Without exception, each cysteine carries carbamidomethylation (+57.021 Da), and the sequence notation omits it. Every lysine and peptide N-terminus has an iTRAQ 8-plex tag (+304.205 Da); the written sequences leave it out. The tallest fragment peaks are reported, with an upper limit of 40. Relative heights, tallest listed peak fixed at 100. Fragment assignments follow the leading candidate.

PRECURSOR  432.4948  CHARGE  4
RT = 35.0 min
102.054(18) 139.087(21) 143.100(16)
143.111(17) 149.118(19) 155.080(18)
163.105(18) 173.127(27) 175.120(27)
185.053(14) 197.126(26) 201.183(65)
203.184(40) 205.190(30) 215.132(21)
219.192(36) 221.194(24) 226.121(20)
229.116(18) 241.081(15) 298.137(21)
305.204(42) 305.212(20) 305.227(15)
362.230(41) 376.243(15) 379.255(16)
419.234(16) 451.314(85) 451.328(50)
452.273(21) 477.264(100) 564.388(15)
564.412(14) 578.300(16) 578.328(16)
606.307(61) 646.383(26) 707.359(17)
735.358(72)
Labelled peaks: 451.31: y1, 564.41: y2, 362.23: b1, 477.26: b2, 606.31: b3, 735.36: b4, 578.30: a3, 707.36: a4, 305.21: intact tag
Peptide: GDEELDSLIK
Assignment confidence: very strong
Formula: C61[13C]14H127N17[15N]2O26
Mass error: -6.3 ppm
Share of listed intensity explained: 37%
Bond coverage: 6 of 9
Protein: Histone H2A (H2AZ2, A0ABI7Y3M9)
Protein positions: 184-193
Observed mass: 1725.950 Da

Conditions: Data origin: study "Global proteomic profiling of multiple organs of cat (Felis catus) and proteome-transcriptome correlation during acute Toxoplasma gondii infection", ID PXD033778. Sampled organism(s): Felis catus. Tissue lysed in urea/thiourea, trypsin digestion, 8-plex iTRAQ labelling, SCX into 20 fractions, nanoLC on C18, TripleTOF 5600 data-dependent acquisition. enzyme=trypsin. Data were collected on TripleTOF 5600.